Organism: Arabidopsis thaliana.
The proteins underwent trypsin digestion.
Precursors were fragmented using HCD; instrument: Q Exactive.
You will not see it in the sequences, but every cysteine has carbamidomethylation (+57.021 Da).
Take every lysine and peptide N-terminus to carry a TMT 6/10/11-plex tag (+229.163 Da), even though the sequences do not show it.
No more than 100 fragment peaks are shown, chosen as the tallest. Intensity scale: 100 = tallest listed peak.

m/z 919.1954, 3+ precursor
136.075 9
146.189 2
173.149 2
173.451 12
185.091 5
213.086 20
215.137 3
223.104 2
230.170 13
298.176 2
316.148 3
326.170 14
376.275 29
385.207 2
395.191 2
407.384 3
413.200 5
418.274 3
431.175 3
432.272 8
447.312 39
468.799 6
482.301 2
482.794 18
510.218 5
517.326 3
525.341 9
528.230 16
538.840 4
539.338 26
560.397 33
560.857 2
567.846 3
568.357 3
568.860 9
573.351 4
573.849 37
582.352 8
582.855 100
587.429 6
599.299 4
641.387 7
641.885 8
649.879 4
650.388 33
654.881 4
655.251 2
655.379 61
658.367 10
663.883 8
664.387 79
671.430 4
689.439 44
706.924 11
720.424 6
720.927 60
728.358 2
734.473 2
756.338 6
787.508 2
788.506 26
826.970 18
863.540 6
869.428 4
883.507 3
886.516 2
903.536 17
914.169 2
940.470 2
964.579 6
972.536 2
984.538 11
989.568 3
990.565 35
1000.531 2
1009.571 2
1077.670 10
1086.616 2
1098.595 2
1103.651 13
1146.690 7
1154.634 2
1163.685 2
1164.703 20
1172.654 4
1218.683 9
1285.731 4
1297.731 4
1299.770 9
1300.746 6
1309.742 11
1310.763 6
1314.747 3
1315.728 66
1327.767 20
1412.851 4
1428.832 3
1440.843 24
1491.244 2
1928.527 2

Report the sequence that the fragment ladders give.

The precursor appears at m/z 919.1954 with charge 3+; its neutral mass is 2754.564 Da.

The y series is read from the C-terminus and starts from water plus a proton (19.018):
y1 376.275: +357.257 = K(+229.16)
y2 447.312: +71.037 = A
y3 560.397: +113.085 = L/I
y4 689.439: +129.042 = E
y5 788.506: +99.067 = V
y6 903.536: +115.030 = D
y7 990.565: +87.029 = S
y8 1103.651: +113.086 = L/I
y9 1218.683: +115.032 = D
y10 1315.728: +97.045 = P
From the end of the y ladder to the whole peptide (MH+): 1439.84 = a gap of unknown composition

b ladder, starting at 1.007 for a proton, read from the N-terminus:
b1 587.429: +586.422 = K(+229.16) with the terminal +229.16
b3 863.540: +276.111 = a gap that may be E + F (this step gives no order)
b4 964.579: +101.039 = T
b5 1077.670: +113.091 = L/I
b6 1164.703: +87.033 = S
b7 1327.767: +163.064 = Y
b8 1440.843: +113.076 = L/I

So far the sequence reads K[276.111]TLSYLPDLSDVELAK, with masses in place of the unread parts. Read L as L or I.

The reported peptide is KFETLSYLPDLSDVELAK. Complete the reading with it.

The gap of 276.111 is FE, calculated 276.111.
Calculated mass 2754.566 Da; observed 2754.564 Da.

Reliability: 0.99
Fragment ions: {"y1": 376.275, "y2": 447.312, "y3": 560.397, "y4": 689.439, "y5": 788.506, "y6": 903.536, "y7": 990.565, "y8": 1103.651, "y9": 1218.683, "y10": 1315.728, "y10 2+": 658.367, "b1": 587.429, "b3": 863.540, "b3 2+": 432.272, "b4": 964.579, "b4 2+": 482.794, "b5": 1077.670, "b5 2+": 539.338, "b6": 1164.703, "b6 2+": 582.855, "b7": 1327.767, "b7 2+": 664.387, "b8": 1440.843, "b8 2+": 720.927, "b10 2+": 826.970, "b11 2+": 883.507, "b13 2+": 984.538, "b15 2+": 1098.595, "y4-H2O": 671.430, "y6-NH3": 886.516, "y8-NH3": 1086.616, "y10-H2O": 1297.731, "b6-H2O": 1146.690, "b6-H2O 2+": 573.849, "b7-H2O": 1309.742, "b7-H2O 2+": 655.379, "a7": 1299.770, "a8": 1412.851, "int. PD-CO": 185.091, "int. PD": 213.086, "int. TL": 215.137, "int. DLS": 316.148, "int. LPD": 326.170, "int. PDLS": 413.200, "int. DLSD": 431.175, "int. PDLSD": 528.230, "imm Y": 136.075, "whole tag": 230.170}